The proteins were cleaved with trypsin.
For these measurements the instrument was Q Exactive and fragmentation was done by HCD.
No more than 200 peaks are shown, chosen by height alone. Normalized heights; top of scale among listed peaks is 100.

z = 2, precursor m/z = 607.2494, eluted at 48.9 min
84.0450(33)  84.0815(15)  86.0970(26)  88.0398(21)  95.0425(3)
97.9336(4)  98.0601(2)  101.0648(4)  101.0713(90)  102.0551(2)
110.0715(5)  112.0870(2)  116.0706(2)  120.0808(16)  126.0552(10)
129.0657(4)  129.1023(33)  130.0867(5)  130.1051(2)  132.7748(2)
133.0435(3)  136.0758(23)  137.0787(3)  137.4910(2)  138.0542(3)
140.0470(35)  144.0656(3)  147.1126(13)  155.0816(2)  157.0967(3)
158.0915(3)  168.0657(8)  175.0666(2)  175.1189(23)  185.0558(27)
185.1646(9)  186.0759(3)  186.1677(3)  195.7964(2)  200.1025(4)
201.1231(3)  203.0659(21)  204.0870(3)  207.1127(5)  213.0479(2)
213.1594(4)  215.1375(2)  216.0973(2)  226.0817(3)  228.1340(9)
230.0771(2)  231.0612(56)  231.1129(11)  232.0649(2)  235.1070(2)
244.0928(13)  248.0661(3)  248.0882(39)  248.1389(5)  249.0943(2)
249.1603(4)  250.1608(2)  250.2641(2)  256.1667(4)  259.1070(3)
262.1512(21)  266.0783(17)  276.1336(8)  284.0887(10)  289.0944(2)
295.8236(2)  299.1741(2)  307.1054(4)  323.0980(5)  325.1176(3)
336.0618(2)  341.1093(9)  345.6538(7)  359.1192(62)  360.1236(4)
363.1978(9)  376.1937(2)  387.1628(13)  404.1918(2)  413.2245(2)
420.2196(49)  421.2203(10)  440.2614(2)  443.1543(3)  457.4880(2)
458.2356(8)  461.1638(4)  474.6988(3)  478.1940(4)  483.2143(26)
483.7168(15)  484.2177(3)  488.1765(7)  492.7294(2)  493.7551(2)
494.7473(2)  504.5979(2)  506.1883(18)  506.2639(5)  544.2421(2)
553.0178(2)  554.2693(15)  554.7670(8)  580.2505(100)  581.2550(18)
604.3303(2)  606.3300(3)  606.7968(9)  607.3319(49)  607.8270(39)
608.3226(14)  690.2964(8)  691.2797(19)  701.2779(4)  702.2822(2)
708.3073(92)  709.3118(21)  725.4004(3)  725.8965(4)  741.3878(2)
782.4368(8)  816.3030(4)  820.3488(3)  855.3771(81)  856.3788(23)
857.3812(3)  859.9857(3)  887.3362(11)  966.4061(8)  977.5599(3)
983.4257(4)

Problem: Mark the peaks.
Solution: y5 = 580.25; y6 = 708.31; imm. Q = 101.07; y7 = 855.38; b3 = 359.12; b2 = 231.06; y4 = 420.22; imm. Q-NH3 = 84.05; y8-H2O²⁺ = 483.21; y1 = 175.12; y7 isotope = 856.38; a1 = 88.04; y6 isotope = 709.31; a2 = 203.07; y2 = 262.15; y6-NH3 = 691.28; y5 isotope = 581.26; b4 = 506.19; imm. F = 120.08; y8-H2O²⁺ isotope = 483.72; int. DQ = 244.09; y4 isotope = 421.22; b3-H2O = 341.11; y3 = 363.20; int. QF = 276.13; y6-H2O = 690.30; y8-NH3 = 966.41; y6-H2O²⁺ = 345.65; b4-H2O = 488.18; int. QF-CO = 248.14; a4 = 478.19; b3 isotope = 360.12; y1-NH3 = 158.09; imm. C(cam) = 133.04; y7 2nd isotope = 857.38; y8-H2O²⁺ 2nd isotope = 484.22; b2 isotope = 232.06; int. QFQ = 404.19; int. QC(+57.02) = 289.09; imm. R-NH3 = 112.09; int. DQ-CO = 216.10; b2-H2O = 213.05

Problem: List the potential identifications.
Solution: DDQFQC(+57.02)GTSR
Certainty: very strong, 99%
Alternatives: nothing close

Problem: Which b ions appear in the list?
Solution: b2, b3 and b4.

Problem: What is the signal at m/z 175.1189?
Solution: Peak m/z 175.1189 -> y1: the last residue (R), charge 1+.